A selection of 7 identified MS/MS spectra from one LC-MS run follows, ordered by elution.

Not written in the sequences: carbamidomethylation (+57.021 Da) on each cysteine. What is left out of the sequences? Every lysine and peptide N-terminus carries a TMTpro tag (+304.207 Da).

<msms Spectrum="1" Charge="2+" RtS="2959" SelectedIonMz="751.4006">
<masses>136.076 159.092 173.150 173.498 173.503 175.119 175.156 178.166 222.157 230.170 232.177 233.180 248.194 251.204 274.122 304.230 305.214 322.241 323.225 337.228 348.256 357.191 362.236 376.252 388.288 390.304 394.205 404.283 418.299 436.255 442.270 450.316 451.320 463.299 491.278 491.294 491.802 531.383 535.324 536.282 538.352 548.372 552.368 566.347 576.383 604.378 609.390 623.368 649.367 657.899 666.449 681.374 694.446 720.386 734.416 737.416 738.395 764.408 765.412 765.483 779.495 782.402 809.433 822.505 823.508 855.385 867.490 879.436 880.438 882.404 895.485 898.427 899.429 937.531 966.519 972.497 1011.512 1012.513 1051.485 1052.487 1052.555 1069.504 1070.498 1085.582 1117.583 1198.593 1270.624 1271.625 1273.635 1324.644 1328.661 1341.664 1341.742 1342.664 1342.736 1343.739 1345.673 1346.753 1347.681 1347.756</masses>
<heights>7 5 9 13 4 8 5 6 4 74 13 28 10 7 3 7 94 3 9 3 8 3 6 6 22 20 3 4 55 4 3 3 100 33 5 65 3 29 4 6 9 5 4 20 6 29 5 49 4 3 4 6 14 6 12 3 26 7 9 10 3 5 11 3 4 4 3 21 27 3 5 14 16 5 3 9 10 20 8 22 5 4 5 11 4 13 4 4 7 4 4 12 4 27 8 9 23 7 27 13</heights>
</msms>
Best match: WLCDGDK (99%)
Theoretical neutral mass: 1500.7892 Da; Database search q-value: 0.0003; From protein: Prolow-density lipoprotein receptor-related protein 1 (Lrp1, G3V928); Location: 2793-2799; Order not fixed by the main ion series: none
Peaks accounted for: 159.09 immonium W | 305.21 tag ion | 451.32 y1 | 463.30 a1 | 491.29 b1 | 566.35 y2 | 576.38 a2 | 604.38 b2 | 623.37 y3 | 720.39 y4-H2O | 738.40 y4 | 764.41 b3 | 879.44 b4 | 898.43 y5 | 899.43 y5 isotope | 1011.51 y6 | 1051.49 b6

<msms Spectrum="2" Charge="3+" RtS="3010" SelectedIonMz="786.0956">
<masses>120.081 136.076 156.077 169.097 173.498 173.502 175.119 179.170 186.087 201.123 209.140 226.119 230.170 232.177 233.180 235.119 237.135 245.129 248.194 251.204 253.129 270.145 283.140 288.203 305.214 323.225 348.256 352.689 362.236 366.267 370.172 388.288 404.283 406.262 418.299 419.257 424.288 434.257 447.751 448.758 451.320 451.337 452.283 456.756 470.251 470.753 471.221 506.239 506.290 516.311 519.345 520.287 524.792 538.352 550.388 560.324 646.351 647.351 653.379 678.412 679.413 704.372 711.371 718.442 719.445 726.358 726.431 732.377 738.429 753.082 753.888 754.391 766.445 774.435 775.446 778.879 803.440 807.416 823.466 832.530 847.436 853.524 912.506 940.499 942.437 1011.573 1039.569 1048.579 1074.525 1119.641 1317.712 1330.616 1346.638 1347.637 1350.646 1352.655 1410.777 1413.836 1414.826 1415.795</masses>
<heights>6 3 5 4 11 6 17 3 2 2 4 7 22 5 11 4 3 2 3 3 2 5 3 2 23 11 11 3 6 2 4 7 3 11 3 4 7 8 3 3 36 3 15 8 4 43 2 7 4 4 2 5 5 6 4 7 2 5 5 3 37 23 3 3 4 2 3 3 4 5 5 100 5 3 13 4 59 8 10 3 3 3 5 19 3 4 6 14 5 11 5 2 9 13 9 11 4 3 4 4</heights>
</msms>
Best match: GPGMGVHVPATPQGSPMK (99%)
Theoretical neutral mass: 2355.2688 Da; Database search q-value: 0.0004; From protein: Tubulin-specific chaperone cofactor E-like protein (Tbcel, Q5PQJ7); Location: 27-44; Order not fixed by the main ion series: P2-G3, P9-T11, P12-Q13, P16-M17
Peaks accounted for: 270.15 int PAT | 283.14 int PQG | 305.21 tag ion | 362.24 b1 | 370.17 int PQGS | 451.32 y1 | 470.75 b7^2+ | 516.31 b3 | 520.29 b8^2+ | 524.79 y7^2+ | 647.35 b4 | 679.41 y3 | 704.37 b5 | 766.45 y4 | 775.45 a6 | 803.44 b6 | 823.47 y5 | 912.51 a7 | 940.50 b7 | 1011.57 a8 | 1039.57 b8 | 1048.58 y7 | 1317.71 y10

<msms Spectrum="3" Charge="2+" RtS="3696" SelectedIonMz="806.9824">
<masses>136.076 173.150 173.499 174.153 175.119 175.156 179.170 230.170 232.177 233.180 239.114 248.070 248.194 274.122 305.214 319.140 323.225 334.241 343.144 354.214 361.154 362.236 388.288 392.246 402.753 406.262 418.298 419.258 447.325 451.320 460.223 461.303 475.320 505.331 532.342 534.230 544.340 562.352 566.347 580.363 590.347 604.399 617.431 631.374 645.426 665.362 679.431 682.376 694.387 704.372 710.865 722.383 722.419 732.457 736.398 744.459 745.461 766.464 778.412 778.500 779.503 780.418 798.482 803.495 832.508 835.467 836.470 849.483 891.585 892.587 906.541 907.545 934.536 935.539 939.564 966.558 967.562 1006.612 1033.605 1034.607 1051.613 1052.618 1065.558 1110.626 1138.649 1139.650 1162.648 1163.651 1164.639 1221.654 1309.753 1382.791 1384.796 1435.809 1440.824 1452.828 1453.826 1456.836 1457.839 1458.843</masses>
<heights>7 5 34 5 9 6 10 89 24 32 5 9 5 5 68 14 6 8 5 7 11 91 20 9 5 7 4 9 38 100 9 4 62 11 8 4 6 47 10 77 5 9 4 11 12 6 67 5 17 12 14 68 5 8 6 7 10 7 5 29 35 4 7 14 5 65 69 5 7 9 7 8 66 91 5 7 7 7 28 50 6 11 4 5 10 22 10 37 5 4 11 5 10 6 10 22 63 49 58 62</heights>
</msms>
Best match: GISCIVVEK (99%)
Theoretical neutral mass: 1611.9515 Da; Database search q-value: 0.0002; Order not fixed by the main ion series: none
Peaks accounted for: 248.07 int SC | 274.12 int CI | 305.21 tag ion | 334.24 a1 | 343.14 int ISC-H2O | 361.15 int ISC | 362.24 b1 | 447.33 a2 | 451.32 y1 | 460.22 int SCIV | 475.32 b2 | 544.34 b3-H2O | 562.35 b3 | 580.36 y2 | 679.43 y3 | 694.39 a4 | 704.37 b4-H2O | 722.38 b4 | 778.50 y4 | 835.47 b5 | 836.47 b5 isotope | 891.59 y5 | 906.54 a6 | 907.55 a6 isotope | 934.54 b6 | 1033.61 b7 | 1051.61 y6 | 1138.65 y7 | 1162.65 b8

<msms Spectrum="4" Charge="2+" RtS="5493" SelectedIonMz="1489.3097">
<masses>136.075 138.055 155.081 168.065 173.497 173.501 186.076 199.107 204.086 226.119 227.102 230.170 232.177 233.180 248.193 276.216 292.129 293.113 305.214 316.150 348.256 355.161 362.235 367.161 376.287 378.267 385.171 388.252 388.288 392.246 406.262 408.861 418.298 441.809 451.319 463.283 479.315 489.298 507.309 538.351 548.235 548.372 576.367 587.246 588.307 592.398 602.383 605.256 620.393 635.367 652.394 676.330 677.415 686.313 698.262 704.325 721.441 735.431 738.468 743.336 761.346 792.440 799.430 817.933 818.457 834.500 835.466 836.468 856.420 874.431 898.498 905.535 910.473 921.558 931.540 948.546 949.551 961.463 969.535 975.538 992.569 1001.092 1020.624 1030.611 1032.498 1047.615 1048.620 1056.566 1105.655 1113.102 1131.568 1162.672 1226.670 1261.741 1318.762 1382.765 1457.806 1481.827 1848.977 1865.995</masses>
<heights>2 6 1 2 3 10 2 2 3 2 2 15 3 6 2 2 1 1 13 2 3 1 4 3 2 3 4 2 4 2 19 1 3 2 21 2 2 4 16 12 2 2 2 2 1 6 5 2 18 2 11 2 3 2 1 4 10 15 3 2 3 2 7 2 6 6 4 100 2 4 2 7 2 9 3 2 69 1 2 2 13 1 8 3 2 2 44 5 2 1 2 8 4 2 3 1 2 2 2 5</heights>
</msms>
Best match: TTLTDLVPGTEYGVGISAVM[Oxidation]NSK (99%)
Theoretical neutral mass: 2976.5975 Da; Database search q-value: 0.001; From protein: Tenascin-R (Tnr, Q05546); Location: 650-672; Order not fixed by the main ion series: P8-Y12, G13-V14, G15-I16
Peaks accounted for: 136.08 immonium Y | 155.08 int PG | 293.11 int EY | 305.21 tag ion | 378.27 a1 | 385.17 int PGTE | 406.26 b1 | 451.32 y1 | 479.32 a2 | 489.30 b2-H2O | 507.31 b2 | 538.35 y2 | 548.24 int PGTEY | 592.40 a3 | 602.38 b3-H2O | 605.26 int PGTEYG | 620.39 b3 | 635.37 y3-NH3 | 652.39 y3 | 721.44 b4 | 735.43 y4-CH4SO | 799.43 y4 | 818.46 b5-H2O | 834.50 y5-CH4SO | 836.47 b5 | 898.50 y5 | 905.54 y6-CH4SO | 921.56 a6 | 931.54 b6-H2O | 949.55 b6 | 969.54 y6 | 992.57 y7-CH4SO | 1020.62 a7 | 1030.61 b7-H2O | 1048.62 b7 | 1056.57 y7 | 1105.66 y8-CH4SO | 1162.67 y9-CH4SO | 1226.67 y9 | 1261.74 y10-CH4SO | 1318.76 y11-CH4SO | 1382.77 y11 | 1481.83 y12-CH4SO | 1866.00 y16-CH4SO

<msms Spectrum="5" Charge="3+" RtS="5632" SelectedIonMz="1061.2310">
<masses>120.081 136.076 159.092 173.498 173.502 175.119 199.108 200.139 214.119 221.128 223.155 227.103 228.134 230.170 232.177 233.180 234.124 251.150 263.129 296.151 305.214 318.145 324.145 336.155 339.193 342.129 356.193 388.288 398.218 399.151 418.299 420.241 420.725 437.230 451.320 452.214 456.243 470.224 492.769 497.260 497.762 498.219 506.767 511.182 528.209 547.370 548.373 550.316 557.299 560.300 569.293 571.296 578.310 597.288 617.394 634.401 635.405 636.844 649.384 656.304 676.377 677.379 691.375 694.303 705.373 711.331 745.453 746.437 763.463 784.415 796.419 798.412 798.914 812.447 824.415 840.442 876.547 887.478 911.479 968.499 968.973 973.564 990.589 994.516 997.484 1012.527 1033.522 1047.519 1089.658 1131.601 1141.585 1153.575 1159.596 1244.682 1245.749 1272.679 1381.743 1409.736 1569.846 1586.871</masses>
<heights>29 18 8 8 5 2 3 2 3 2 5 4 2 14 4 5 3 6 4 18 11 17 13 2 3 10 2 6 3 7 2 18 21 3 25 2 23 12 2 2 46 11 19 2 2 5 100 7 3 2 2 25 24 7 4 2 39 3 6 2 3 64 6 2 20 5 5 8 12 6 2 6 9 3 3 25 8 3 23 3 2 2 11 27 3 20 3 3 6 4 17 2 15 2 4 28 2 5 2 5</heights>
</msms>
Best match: DSAVYATFLHWPEDGVVNLQSPK (99%)
Theoretical neutral mass: 3180.6741 Da; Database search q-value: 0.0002; Order not fixed by the main ion series: S2-A3, P12-D14
Peaks accounted for: 120.08 immonium F | 136.08 immonium Y | 159.09 immonium W | 199.11 int PE-CO | 200.14 int NL-CO | 214.12 int VN | 223.16 int LH-CO | 227.10 int PE | 228.13 int NL | 251.15 int LH | 296.15 int HW-CO | 305.21 tag ion | 318.15 int YAT-H2O | 324.15 int HW | 336.16 int YAT | 342.13 int PED | 356.19 int NLQ | 398.22 int FLH | 399.15 int PEDG | 420.24 b1 | 437.23 int LHW | 451.32 y1 | 498.22 int PEDGV | 528.21 int WPED | 548.37 y2 | 550.32 a3 | 560.30 b3-H2O | 578.31 b3 | 597.29 int PEDGVV | 617.39 y3-H2O | 635.41 y3 | 649.38 a4 | 677.38 b4 | 705.37 b10^2+ | 745.45 y4-H2O | 746.44 y4-NH3 | 763.46 y4 | 798.41 b11^2+ | 798.91 b11^2+ isotope | 812.45 a5 | 840.44 b5 | 876.55 y5 | 911.48 b6 | 968.97 b14^2+ | 973.56 y6-NH3 | 990.59 y6 | 994.52 b7-H2O | 997.48 b15^2+ | 1012.53 b7 | 1089.66 y7 | 1131.60 a8 | 1141.59 b8-H2O | 1153.58 b18^2+ | 1159.60 b8 | 1244.68 a9 | 1245.75 y9 | 1272.68 b9 | 1381.74 a10 | 1409.74 b10 | 1569.85 y12-NH3 | 1586.87 y12

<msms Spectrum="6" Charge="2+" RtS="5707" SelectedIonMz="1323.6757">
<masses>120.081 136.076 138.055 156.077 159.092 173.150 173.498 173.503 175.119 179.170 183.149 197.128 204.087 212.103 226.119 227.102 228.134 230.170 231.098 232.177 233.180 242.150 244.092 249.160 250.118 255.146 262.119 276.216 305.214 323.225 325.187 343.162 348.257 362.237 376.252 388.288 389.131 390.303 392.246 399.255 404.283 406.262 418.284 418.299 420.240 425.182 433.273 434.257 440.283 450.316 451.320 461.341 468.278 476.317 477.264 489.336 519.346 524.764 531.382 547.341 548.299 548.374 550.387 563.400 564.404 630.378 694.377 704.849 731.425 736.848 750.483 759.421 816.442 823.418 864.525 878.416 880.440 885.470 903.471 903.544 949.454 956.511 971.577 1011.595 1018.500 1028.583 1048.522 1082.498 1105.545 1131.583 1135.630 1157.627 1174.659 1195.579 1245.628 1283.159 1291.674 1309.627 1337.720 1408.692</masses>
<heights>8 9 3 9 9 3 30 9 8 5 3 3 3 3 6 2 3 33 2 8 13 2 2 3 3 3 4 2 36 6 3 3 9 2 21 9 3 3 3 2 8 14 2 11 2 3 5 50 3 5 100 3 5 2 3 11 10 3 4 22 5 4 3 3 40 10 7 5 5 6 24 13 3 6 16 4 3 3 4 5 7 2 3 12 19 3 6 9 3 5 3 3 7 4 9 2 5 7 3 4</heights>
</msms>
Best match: ELM[Oxidation]EGSDLNYYFNWIK (99%)
Theoretical neutral mass: 2645.3333 Da; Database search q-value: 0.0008; From protein: V-type proton ATPase subunit H (Atp6v1h, A0A8I5ZWI2); Location: 154-169; Order not fixed by the main ion series: S6-D7
Peaks accounted for: 120.08 immonium F | 136.08 immonium Y | 159.09 immonium W | 228.13 int LN | 262.12 int FN | 305.21 tag ion | 343.16 int DLN | 389.13 int EGSD | 406.26 a1 | 425.18 int YFN | 434.26 b1 | 451.32 y1 | 519.35 a2 | 547.34 b2 | 564.40 y2 | 630.38 b3-CH4SO | 694.38 b3 | 750.48 y3 | 759.42 b4-CH4SO | 816.44 b5-CH4SO | 823.42 b4 | 864.53 y4 | 880.44 b5 | 903.47 y12-H2O^2+ | 949.45 b6-H2O | 1011.60 y5 | 1018.50 b7-CH4SO | 1082.50 b7 | 1131.58 b8-CH4SO | 1157.63 y6-NH3 | 1174.66 y6 | 1195.58 b8 | 1245.63 b9-CH4SO | 1291.67 prec-CH4SO^2+ | 1309.63 b9 | 1337.72 y7 | 1408.69 b10-CH4SO

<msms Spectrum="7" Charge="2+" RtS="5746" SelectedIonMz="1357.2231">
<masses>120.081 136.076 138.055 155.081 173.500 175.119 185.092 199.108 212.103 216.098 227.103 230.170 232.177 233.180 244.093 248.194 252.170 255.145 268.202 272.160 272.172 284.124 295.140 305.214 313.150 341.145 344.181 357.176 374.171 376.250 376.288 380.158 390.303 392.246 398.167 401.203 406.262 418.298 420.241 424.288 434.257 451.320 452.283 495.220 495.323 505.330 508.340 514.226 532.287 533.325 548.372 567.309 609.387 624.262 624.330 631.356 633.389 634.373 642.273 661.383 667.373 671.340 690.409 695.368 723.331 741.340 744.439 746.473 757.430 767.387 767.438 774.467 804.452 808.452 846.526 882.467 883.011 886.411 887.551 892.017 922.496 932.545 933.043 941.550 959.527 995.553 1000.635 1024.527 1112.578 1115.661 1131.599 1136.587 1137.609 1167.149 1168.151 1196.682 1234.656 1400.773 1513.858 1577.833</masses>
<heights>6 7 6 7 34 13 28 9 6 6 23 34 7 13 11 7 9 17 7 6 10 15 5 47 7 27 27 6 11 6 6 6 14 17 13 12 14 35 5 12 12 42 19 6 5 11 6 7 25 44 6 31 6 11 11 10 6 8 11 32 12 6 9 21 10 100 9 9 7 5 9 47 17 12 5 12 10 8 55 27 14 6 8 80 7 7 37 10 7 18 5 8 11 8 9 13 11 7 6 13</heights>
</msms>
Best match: LDQILLNGNNITM[Oxidation]LVPGGEGPEV (90%)
Theoretical neutral mass: 2712.4329 Da; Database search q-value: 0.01; Order not fixed by the main ion series: N7-V15, P16-E19, P21-V23
Peaks accounted for: 212.10 int PGG | 244.09 int GGE | 284.12 int EGP | 305.21 tag ion | 341.15 int PGGE | 344.18 y3 | 357.18 int DQI | 390.30 a1 | 398.17 int PGGEG | 401.20 y4 | 418.30 b1 | 495.22 int PGGEGP | 505.33 a2 | 533.33 b2 | 633.39 a3 | 661.38 b3 | 723.33 y8-H2O | 741.34 y8 | 746.47 a4 | 774.47 b4 | 887.55 b5 | 1000.64 b6
Likely interfering peptide: FDGALNVDLTEFQTNLVPYPR, 2+, precursor 1357.21. Ions: 175.12 y1 | 272.17 y2 | 532.29 y4 | 567.31 b2 | 624.33 b3 | 631.36 y5 | 695.37 b4 | 744.44 y6 | 808.45 b5 | 922.50 b6 | 959.53 y8 | 1136.59 b8 | 1234.66 y10 | 1577.83 y13

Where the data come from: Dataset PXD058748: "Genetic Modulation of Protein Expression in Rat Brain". The biological source of the sample is Rattus norvegicus. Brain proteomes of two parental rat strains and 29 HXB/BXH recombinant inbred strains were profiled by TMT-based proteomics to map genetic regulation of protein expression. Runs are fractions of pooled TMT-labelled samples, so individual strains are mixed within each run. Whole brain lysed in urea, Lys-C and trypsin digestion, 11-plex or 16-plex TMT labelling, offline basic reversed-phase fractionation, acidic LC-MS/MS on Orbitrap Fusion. Peptides were generated by digestion with trypsin. The instrument in this experiment was Orbitrap Fusion; ions were fragmented by HCD.